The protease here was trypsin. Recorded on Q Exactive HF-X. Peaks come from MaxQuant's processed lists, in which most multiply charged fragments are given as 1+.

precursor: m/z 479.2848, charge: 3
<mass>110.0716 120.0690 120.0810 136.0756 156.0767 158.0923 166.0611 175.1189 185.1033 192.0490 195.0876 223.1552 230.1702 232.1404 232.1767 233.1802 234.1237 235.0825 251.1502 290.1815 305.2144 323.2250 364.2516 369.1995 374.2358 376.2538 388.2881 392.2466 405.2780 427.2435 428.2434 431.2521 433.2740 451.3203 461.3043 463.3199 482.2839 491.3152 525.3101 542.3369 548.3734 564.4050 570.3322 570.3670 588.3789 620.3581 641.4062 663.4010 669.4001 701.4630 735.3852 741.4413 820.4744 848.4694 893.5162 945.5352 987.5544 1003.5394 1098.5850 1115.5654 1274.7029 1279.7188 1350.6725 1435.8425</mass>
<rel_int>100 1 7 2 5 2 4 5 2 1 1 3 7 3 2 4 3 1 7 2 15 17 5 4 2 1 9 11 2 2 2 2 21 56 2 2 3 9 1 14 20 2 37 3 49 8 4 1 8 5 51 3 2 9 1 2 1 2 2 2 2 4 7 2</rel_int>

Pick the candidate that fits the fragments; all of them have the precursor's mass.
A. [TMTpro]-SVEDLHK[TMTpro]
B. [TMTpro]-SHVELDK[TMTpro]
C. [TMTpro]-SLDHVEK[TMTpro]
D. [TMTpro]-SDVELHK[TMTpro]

Answer: A
b and y ions matched to peaks: 9 for A, 2 for B, 3 for C and 6 for D.

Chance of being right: 0.99
Fragment ions: 110.07 is H immonium, 451.32 is y1+, 735.39 is b4+, 588.38 is y2+, 305.21 is intact tag, 392.25 is b1+, 491.32 is b2+, 848.47 is b5+, 620.36 is b3+, 251.15 is int(LH), 364.25 is a1+, 701.46 is y3+, 570.37 is y2-H2O+, 223.16 is int(LH-CO), 820.47 is a5+, 463.32 is a2+, 945.54 is y5+, 1435.84 is parent+